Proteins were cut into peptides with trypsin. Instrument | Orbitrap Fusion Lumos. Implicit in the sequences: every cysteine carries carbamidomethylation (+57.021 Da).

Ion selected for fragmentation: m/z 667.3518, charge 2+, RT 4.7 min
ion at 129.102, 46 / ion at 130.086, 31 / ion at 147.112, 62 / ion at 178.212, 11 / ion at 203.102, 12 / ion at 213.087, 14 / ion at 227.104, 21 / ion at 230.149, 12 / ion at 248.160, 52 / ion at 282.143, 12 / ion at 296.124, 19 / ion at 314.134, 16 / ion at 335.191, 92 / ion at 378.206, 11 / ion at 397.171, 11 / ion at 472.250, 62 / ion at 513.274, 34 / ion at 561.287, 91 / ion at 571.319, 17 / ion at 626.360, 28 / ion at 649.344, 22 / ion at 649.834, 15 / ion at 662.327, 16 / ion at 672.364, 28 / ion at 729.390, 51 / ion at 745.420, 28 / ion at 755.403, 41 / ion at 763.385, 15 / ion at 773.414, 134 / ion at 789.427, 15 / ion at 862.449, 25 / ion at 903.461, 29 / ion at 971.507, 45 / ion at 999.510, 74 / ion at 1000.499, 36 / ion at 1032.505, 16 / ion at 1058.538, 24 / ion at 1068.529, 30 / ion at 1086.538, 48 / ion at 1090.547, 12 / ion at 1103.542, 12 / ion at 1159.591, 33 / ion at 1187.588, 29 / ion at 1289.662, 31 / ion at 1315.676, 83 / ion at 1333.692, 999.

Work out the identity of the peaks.
147.11 y(1) +K, 248.16 y(2) +T, 335.19 y(3) +S, 561.29 y(5) +PE, 662.33 y(6) +T, 763.39 y(7) +T, 862.45 y(8) +V, 472.25 b(4), 571.32 b(5) +V, 672.36 b(6) +T, 773.41 b(7) +T, 999.51 b(9) +PE, 1086.54 b(10) +S, 1187.59 b(11) +T, 129.10 y(1)-18, 130.09 y(1)-17, 230.15 y(2)-18, 755.40 b(7)-18, 378.21 b(7)-18(2+), 1068.53 b(10)-18, 745.42 a(7), 971.51 a(9), 1058.54 a(10), 1159.59 a(11), 1333.69 parent, 296.12 PES-18 internal, 314.13 PES internal

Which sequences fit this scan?
SRLDVTTPESTK
Confidence in the match: almost certain, 99%
Not ruled out: -